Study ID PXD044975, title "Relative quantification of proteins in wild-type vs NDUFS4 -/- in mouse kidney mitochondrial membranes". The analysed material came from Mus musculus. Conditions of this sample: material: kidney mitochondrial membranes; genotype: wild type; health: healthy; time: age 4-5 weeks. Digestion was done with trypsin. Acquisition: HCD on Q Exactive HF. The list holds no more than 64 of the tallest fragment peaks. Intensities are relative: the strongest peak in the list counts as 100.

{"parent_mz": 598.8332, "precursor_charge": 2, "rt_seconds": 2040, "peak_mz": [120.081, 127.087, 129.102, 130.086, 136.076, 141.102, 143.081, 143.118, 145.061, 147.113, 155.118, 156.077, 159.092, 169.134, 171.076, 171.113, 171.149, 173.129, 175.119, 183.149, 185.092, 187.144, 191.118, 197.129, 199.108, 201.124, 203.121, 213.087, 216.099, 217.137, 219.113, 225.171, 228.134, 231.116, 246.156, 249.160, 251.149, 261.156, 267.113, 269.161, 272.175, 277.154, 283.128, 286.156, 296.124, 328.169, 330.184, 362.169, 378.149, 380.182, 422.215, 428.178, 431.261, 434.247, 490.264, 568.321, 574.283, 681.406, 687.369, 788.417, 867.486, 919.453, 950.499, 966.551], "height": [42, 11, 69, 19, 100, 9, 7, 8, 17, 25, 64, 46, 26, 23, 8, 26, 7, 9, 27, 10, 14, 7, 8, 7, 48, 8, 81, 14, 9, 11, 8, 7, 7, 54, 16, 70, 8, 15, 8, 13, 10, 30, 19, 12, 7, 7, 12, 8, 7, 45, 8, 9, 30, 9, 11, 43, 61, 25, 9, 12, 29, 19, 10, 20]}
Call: VMVWIHGGGLK (confidence 99%)
Theoretical neutral mass: 1195.6536 Da | Error: -1.5 ppm | Intensity explained: 33% | Bonds covered: 6 of 10 | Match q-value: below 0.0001 | From protein: Carboxylesterase 1F (Ces1f, Q91WU0) | Position in protein: 135-145 | Observed mass: 1195.652 Da | Peptide ends: one end was not made by the enzyme | Order taken from the database: V1-M2, G7-L10
Peaks accounted for: 147.113 [y1 +K], 431.261 [y5], 568.321 [y6 +H], 681.406 [y7 +I], 867.486 [y8 +W], 434.247 [y8 2+], 966.551 [y9 +V], 231.116 [b2 +VM], 330.184 [b3 +V], 129.102 [y1-H2O], 130.086 [y1-NH3], 919.453 [b9-H2O], 203.121 [a2], 228.134 [GGL internal], 159.092 [immonium W]